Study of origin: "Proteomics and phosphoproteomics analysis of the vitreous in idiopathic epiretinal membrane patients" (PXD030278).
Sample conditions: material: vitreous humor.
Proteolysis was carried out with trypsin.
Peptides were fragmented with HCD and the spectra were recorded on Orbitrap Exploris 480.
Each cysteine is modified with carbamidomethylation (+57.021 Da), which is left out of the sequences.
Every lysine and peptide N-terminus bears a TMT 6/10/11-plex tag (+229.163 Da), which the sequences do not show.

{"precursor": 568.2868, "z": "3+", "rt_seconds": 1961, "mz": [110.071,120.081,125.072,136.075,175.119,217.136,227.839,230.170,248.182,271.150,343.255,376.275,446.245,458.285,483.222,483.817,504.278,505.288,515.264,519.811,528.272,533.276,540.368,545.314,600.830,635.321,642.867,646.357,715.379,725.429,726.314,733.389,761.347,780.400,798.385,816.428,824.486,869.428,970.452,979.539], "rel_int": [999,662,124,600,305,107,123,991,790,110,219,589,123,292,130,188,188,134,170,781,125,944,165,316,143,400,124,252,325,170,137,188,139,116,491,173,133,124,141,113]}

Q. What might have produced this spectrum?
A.
1. DTSISTAYMELSR - secure, 99%

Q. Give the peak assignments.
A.
175.119,y1
504.278,y4
635.321,y5
798.385,y6
869.428,y7
970.452,y8
446.245,b2
533.276,b3
646.357,b4
733.389,b5
515.264,b3-H2O
715.379,b5-H2O
816.428,b6-H2O
505.288,a3
136.075,immonium Y
230.170,whole tag

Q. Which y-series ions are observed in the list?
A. y1, y4, y5, y6, y7 and y8.

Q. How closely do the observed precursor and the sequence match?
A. -3.6 ppm, based on a calculated m/z of 568.2888.